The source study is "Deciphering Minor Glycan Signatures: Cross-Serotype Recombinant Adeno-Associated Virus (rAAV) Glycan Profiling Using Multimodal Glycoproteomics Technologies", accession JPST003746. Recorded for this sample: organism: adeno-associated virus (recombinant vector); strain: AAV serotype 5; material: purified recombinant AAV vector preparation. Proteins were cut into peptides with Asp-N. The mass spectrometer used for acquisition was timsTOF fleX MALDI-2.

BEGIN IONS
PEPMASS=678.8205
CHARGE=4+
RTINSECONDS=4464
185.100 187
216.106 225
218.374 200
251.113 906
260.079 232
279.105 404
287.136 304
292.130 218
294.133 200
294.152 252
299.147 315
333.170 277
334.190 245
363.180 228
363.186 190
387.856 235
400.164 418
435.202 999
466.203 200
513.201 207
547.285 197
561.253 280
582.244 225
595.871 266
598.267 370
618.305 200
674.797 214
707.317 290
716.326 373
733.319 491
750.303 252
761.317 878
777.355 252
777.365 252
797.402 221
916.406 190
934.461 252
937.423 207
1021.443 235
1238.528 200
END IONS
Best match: DYRYYPYQSFQTPQHPSFLFQ
Estimated probability: 60%
Runners-up: none of these, probability 40%
Marked peaks: b3+ = 435.202; b5+ = 761.317; b4+ = 598.267; b7+ = 1021.443; internal PQH = 363.180